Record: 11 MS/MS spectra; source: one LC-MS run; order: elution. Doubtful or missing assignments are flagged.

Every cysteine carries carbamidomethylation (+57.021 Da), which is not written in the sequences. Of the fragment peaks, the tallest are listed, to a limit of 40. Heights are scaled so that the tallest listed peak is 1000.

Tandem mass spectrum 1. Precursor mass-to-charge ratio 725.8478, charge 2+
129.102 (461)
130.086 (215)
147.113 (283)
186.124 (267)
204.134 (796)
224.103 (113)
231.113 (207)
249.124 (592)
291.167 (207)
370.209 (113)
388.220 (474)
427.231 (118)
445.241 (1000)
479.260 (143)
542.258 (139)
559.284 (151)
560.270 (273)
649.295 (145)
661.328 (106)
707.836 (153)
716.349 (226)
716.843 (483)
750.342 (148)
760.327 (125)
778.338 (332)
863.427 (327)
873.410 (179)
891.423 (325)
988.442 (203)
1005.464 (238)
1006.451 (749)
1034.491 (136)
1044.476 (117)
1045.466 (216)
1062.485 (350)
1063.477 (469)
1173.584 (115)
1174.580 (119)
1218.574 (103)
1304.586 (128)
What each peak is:
  129.102 y1-H2O
  130.086 y1-NH3
  147.113 y1
  186.124 y2-H2O
  204.134 y2
  249.124 a2
  291.167 y3
  370.209 y4-H2O
  388.220 y4
  427.231 y5-H2O
  445.241 y5
  542.258 y6-H2O
  560.270 y6
  649.295 b5
  661.328 y12^2+
  716.843 precursor-H2O^2+
  750.342 a6
  760.327 b6-H2O
  778.338 b6
  863.427 a7
  873.410 b7-H2O
  891.423 b7
  988.442 b8-H2O
  1006.451 b8
  1045.466 b9-H2O
  1063.477 b9
  1174.580 y11
  1304.586 b12
Possible identities:
1. EFTDREIN(+0.98)GPSGK	high
Formula: C61H95N17O24; Backbone bonds with an ion: 10 of 12; Species: Fusobacterium nucleatum

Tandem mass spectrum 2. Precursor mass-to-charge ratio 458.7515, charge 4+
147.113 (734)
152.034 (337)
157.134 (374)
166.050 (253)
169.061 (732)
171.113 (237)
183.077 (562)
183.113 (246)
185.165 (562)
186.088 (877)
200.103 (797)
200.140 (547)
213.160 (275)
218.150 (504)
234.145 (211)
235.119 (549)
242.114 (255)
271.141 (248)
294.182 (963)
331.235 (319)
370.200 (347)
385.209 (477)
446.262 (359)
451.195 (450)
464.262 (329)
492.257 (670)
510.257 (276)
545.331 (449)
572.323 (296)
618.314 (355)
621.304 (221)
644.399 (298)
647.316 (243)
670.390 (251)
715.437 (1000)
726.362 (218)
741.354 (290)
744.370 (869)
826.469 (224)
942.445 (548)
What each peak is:
  147.113 y1
  169.061 b2-NH3
  186.088 b2
  242.114 int. PGS
  294.182 y2
  451.195 int. PHTN(+0.98)
  492.257 int. PGSIH
  510.257 y4
  618.314 y11^2+
  647.316 y5
  726.362 y6-H2O
  744.370 y6
Possible identities:
1. GQVLAKPGSIHPHTN(+0.98)FK	high
Formula: C83H130N24O23; Backbone bonds with an ion: 7 of 16; Species: Fusobacterium nucleatum

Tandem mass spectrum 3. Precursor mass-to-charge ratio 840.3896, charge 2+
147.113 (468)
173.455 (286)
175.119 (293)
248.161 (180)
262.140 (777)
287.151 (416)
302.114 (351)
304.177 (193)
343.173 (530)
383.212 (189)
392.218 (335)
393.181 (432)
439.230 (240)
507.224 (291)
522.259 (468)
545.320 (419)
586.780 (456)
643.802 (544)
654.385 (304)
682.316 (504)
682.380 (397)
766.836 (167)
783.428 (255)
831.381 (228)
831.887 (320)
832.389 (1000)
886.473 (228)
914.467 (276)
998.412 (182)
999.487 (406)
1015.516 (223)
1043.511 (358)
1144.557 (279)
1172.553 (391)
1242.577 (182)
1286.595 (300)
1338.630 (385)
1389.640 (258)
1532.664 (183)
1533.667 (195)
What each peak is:
  147.113 y1
  262.140 y2
  287.151 b2-NH3
  304.177 b2
  383.212 b6-H2O^2+
  392.218 b6^2+
  393.181 y3
  507.224 y4
  522.259 b8^2+
  545.320 b4
  586.780 b9^2+
  643.802 b10^2+
  654.385 a5
  682.380 b5
  766.836 b12^2+
  783.428 b6
  831.381 precursor-NH3^2+
  831.887 precursor-NH3^2+ 13C
  886.473 a7
  914.467 b7
  1015.516 a8
  1043.511 b8
  1144.557 a9
  1172.553 b9
  1286.595 b10
  1532.664 b12
  1533.667 b12 13C
Possible identities:
1. FRIQHTMEENMDK at M+1	very high
Formula: C70H111N21O23S2; Backbone bonds with an ion: 10 of 12; Species: Fusobacterium nucleatum

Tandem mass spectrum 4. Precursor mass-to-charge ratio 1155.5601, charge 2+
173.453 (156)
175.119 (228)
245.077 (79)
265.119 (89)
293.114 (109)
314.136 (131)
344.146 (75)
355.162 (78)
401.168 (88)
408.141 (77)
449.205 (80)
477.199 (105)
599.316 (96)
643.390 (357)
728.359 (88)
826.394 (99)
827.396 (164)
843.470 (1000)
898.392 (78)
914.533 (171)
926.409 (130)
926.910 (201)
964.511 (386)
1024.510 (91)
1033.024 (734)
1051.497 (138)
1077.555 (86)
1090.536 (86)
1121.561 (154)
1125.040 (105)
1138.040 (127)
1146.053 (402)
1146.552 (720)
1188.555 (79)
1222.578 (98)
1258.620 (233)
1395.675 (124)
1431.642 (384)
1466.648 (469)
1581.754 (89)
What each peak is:
  175.119 y1
  245.077 b2
  344.146 b3
  599.316 b5
  643.390 y6
  728.359 b6
  843.470 y8
  926.409 b15^2+
  926.910 b15^2+ 13C
  1024.510 y17-NH3^2+
  1033.024 y17^2+
  1051.497 b8
  1090.536 y18^2+
  1121.561 y10
  1146.053 precursor-H2O^2+
  1146.552 precursor-NH3^2+
  1188.555 b9
  1258.620 y11
  1395.675 y12
  1466.648 b11
  1581.754 y13
Possible identities:
1. EDVVREWHHYDAEGQILGR at M+1	very high
Formula: C101H149N31O32; Backbone bonds with an ion: 12 of 18; Species: Fusobacterium nucleatum

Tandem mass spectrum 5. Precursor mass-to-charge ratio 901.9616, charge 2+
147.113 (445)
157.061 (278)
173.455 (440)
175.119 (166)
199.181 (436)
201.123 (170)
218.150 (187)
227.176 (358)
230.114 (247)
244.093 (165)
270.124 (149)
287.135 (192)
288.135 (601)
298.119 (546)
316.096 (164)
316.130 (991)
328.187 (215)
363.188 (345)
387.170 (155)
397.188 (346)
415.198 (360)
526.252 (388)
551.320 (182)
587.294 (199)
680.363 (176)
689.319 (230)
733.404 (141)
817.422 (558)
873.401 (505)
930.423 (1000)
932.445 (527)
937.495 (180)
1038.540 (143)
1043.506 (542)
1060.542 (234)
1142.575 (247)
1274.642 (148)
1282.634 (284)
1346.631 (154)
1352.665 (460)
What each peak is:
  147.113 y1
  201.123 y2-NH3
  218.150 y2
  288.135 a2
  298.119 b2-H2O
  316.130 b2
  328.187 int. VID
  397.188 b3-H2O
  415.198 b3
  551.320 y5
  680.363 y6
  817.422 y7
  932.445 y8
  1060.542 y9
  1142.575 y10-NH3
  1274.642 y11
Possible identities:
1. EWVIDVKDHEGYLAK at M+1	very high
Formula: C83H124N20O25; Backbone bonds with an ion: 10 of 14; Species: Fusobacterium nucleatum

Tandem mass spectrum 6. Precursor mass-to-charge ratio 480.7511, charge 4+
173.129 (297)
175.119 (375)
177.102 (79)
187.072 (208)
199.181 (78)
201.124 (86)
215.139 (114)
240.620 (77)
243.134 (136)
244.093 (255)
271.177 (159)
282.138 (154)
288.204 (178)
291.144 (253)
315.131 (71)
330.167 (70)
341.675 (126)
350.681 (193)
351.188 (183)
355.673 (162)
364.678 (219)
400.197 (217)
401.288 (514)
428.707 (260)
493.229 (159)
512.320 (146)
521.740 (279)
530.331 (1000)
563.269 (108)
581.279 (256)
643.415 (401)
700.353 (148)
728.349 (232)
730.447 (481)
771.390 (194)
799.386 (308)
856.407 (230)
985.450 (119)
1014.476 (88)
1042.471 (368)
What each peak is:
  173.129 int. SL-CO
  175.119 y1
  187.072 int. GE
  201.124 int. SL
  215.139 int. LE-CO
  240.620 b4^2+
  243.134 int. LE
  244.093 int. GEG
  271.177 y2-NH3
  282.138 b5-H2O^2+
  288.204 y2
  291.144 b5^2+
  315.131 int. AGEG
  330.167 int. SLE
  351.188 b3
  355.673 b6-H2O^2+
  364.678 b6^2+
  400.197 b7^2+
  401.288 y3
  428.707 b8^2+
  493.229 b9^2+
  512.320 y4-H2O
  521.740 b10^2+
  530.331 y4
  563.269 b5-H2O
  581.279 b5
  643.415 y5
  700.353 a6
  728.349 b6
  730.447 y6
  771.390 a7
  799.386 b7
  856.407 b8
  985.450 b9
  1014.476 a10
  1042.471 b10
Possible identities:
1. RGHETFAGEGFSLELIR at M+1	low
2. RGHETFAGEGFSIELIR at M+1	low
Mass alone cannot separate the I and L versions.

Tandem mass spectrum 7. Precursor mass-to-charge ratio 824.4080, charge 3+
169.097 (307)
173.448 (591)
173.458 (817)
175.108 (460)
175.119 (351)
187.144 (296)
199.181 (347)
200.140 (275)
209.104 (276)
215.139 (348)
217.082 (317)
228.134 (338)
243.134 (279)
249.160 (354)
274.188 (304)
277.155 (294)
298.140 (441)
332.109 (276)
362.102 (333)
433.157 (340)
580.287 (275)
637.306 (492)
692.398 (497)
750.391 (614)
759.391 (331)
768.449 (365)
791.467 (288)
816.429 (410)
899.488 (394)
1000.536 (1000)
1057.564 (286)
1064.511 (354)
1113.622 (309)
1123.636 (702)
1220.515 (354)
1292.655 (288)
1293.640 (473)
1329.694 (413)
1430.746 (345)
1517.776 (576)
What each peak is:
  175.108 a2
  332.109 int. TDD
  362.102 int. DDM
  433.157 b4
  750.391 y13-H2O^2+
  759.391 y13^2+
  768.449 y6
  899.488 y7
  1000.536 y8
  1113.622 y9
  1329.694 y11
  1430.746 y12
  1517.776 y13
Possible identities:
1. TTDDMYLISTSEITMTNIHRK at M+1	high
Formula: C104H172N28O37S2; Backbone bonds with an ion: 8 of 20; Species: Fusobacterium nucleatum

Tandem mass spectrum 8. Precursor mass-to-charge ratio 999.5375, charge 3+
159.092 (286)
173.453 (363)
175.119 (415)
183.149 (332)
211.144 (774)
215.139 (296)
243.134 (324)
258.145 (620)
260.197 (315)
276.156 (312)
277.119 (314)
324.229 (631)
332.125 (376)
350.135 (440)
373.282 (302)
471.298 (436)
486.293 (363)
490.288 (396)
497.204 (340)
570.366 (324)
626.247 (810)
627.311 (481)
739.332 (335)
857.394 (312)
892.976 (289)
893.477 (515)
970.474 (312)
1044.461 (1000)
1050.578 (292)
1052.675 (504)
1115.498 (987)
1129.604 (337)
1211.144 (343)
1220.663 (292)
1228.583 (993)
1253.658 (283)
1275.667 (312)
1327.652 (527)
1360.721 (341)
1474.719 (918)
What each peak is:
  258.145 y2-H2O
  276.156 y2
  490.288 y4
  1050.578 y18^2+
  1129.604 y20^2+
  1211.144 y21^2+
  1253.658 b22^2+
  1275.667 y22^2+
  1360.721 b24^2+
Possible identities:
1. KFGIEYSAHVLSAHRVPELLEETLEK at M+1	low

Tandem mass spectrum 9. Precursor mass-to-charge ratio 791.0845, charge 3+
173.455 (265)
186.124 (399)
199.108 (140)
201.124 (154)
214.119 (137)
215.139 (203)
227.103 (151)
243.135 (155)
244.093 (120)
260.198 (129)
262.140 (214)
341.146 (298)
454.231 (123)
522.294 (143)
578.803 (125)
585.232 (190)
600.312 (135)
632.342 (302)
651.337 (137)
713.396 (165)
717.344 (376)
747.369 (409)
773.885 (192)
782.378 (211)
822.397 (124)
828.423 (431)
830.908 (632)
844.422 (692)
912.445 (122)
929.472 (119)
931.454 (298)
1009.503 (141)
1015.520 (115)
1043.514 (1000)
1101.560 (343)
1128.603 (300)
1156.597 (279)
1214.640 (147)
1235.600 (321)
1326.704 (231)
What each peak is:
  201.124 int. IS
  215.139 int. LT
  243.135 int. EI
  260.198 y2
  578.803 b10^2+
  585.232 int. PN(+0.98)GWE
  600.312 b5
  632.342 y5
  713.396 b6
  747.369 y6
  828.423 b7
  844.422 y7
  912.445 b8-NH3
  929.472 b8
  931.454 y8
  1015.520 a9
  1043.514 b9
  1101.560 y10
  1128.603 a10
  1156.597 b10
  1214.640 y11
  1326.704 b12
Possible identities:
1. DRNLTLDTNILGISPN(+0.98)GWEIK at M+1	high
Formula: C104H168N28O35; Backbone bonds with an ion: 13 of 20; Species: Fusobacterium nucleatum

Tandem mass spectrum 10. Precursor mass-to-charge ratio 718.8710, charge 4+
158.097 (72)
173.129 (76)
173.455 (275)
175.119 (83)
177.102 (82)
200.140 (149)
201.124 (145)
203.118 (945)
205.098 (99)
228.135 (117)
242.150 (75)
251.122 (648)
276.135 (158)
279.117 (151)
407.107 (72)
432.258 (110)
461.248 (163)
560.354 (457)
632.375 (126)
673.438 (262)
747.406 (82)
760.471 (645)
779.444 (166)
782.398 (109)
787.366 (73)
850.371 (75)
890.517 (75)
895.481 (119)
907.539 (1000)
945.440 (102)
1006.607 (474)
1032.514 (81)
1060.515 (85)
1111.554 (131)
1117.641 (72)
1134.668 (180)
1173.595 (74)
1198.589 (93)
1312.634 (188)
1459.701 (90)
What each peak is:
  173.129 int. SL-CO
  177.102 int. GF-CO
  200.140 y3-NH3^2+
  201.124 int. SL
  205.098 int. GF
  228.135 int. QV
  251.122 a2
  276.135 int. FQ
  279.117 b2
  560.354 y5
  673.438 y6
  760.471 y7
  787.366 b14-NH3^2+
  850.371 b6
  890.517 y8-NH3
  907.539 y8
  1006.607 y9
  1032.514 a8
  1060.515 b8
  1117.641 y10-NH3
  1134.668 y10
  1173.595 b9
Possible identities:
1. FMNWDRPILTDSGGFQVFSLGSLRK at M+1	high
Formula: C131H199N35O36S; Backbone bonds with an ion: 10 of 24; Species: Fusobacterium nucleatum

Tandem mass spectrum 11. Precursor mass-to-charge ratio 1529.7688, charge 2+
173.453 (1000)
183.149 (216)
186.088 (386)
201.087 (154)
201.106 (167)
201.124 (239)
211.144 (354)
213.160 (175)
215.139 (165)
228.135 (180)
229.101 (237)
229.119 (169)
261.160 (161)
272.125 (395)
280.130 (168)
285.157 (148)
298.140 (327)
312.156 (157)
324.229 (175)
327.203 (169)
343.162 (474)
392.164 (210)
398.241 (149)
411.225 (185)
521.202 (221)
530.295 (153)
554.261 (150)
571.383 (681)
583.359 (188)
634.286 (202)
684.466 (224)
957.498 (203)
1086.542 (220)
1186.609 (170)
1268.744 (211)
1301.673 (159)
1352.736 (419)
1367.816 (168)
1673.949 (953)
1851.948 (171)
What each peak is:
  272.125 b3
  343.162 b4
  583.359 y5
  957.498 y8
  1086.542 y9
  1851.948 y17
Possible identities:
1. AAEALTDWFLSPAGQEAIVEGWMHSVLK at M+2	low

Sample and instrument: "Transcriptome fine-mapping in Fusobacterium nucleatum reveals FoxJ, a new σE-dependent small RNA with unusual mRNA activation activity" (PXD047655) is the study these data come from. Organism(s): Fusobacterium nucleatum subsp. nucleatum ATCC 23726. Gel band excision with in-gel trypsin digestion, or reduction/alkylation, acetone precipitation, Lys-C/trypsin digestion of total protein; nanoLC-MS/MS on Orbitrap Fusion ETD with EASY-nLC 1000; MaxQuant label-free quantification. Experimental condition: strain: ATCC 23726; material: cells; genome: NZ_CP028109.1. Enzyme used for proteolysis: trypsin. Instrument = Orbitrap Fusion; fragmentation = HCD.